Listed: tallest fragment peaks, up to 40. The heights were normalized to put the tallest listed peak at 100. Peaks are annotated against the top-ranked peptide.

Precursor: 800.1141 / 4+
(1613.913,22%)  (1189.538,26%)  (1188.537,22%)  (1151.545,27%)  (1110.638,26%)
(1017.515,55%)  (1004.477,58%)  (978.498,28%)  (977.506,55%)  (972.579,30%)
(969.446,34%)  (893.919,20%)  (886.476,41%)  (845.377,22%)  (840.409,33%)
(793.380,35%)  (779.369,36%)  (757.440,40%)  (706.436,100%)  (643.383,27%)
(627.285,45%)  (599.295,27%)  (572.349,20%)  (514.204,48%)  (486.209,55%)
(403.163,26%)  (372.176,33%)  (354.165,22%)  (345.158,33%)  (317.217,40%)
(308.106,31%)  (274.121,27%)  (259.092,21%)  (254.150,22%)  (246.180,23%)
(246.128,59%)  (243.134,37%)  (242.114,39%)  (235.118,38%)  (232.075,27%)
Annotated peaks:
ion	m/z
y2 +VK	246.18
y9	1188.54
y13 2+	845.38
y14 2+ +P	893.92
y9 isotope	1189.54
Candidates: {"AAFC[Carbamidomethyl]LEELMMTNPHNHLYC[Carbamidomethyl]QQYAEVK": "toss-up"}
Neutral mass: 3196.427 Da
Looks chimeric with: DFNHINVELSLLGK/2 at m/z 799.93, with y3 317.22, b4 514.20, b5 627.29, b8 969.45, y9 972.58

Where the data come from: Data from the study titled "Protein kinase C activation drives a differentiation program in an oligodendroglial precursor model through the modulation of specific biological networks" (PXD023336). The sample under study is from Homo sapiens. The sample: strain: MO3.13 oligodendroglial cell line; material: cells; treatment: untreated control; medium: DMEM high glucose with 10% FBS. Proteins were subjected to digestion with trypsin. Spectra from Q Exactive, fragmentation method HCD.